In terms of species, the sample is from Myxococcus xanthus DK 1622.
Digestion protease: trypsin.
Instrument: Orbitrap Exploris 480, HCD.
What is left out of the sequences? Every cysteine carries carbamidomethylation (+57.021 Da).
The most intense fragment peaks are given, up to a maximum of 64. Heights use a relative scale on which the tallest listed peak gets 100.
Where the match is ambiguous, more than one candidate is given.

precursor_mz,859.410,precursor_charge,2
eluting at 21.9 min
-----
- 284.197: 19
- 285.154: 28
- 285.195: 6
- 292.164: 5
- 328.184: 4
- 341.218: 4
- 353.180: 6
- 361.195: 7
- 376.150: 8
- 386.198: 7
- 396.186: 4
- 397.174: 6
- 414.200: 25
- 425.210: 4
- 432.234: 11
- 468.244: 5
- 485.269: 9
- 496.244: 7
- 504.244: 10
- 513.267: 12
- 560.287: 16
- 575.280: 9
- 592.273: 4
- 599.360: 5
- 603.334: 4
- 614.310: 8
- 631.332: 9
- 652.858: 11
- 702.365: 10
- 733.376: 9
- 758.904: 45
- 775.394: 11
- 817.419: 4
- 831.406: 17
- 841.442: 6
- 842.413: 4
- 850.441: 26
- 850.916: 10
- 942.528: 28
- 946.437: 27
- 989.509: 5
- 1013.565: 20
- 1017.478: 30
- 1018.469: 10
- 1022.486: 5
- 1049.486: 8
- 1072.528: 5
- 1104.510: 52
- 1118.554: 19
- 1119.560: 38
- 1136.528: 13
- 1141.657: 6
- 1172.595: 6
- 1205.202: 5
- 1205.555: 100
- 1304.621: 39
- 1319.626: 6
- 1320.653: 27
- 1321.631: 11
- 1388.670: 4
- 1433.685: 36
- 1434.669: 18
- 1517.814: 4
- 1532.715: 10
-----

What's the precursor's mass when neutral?
The neutral mass is 1716.805 Da, from (m/z − 1.00728) × 2.

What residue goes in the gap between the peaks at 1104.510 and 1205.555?
The separation is 101.045, consistent with threonine (T) at residue mass 101.048.

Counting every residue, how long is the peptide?
16 residues.

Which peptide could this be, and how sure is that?
* GQVEVTSADEAAQAWR (0.99)

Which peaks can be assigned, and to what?
1205.555 y(11)+, 1104.510 y(10)+, 1304.621 y(12)+, 1433.685 y(13)+, 1017.478 y(9)+, 285.154 b(3)+, 946.437 y(8)+, 414.200 b(4)+, 831.406 y(7)+, 560.287 y(4)+, 513.267 b(5)+, 432.234 y(3)+, 702.365 y(6)+, 1532.715 y(14)+, 485.269 a(5)+, 631.332 y(5)+, 614.310 b(6)+, 496.244 b(5)-NH3+, 361.195 y(2)+, 397.174 b(4)-NH3+, 396.186 b(4)-H2O+, 328.184 VEV internal
Another precursor seems to contribute: AVIINSPGNPTGAVYSR (2+, m/z 858.46): 284.197 b(3)+, 425.210 y(3)+, 850.441 y(8)+, 1118.554 y(11)+, 1319.626 y(13)+